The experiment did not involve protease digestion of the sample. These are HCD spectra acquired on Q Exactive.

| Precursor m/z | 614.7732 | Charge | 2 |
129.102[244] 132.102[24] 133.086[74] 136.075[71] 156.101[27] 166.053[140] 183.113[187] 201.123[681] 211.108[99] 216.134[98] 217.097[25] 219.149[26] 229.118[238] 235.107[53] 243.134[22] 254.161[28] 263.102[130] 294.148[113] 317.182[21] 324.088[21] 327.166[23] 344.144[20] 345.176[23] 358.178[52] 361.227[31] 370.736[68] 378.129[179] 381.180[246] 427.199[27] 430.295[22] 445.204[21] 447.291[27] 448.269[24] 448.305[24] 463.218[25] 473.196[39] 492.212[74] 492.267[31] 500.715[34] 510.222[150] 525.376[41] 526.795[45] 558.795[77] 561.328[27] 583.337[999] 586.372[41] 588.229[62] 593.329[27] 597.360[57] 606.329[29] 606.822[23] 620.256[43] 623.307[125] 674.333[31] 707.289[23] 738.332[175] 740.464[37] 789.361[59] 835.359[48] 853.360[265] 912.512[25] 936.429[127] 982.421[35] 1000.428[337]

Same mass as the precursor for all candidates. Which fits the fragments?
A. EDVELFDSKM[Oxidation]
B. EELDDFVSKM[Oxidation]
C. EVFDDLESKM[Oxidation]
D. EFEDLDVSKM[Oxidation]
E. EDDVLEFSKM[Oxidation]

Final answer: C, EVFDDLESKM[Oxidation].

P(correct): 0.99
Matched peaks:
mz,ion
201.123,a2
1000.428,y8
853.360,y7
381.180,y3
229.118,b2
378.129,internal FDD
738.332,y6
510.222,y4
166.053,y1
263.102,internal FD
936.429,y8-64
623.307,y5
294.148,y2
211.108,b2-18
216.134,internal SK
492.212,y4-18
588.229,b5-18
789.361,y7-64
235.107,internal FD-28
358.178,b3-18
982.421,y8-18
500.715,y8^2+
674.333,y6-64
327.166,internal ESK-18
345.176,internal ESK
243.134,internal LE
317.182,y3-64
344.144,internal DDL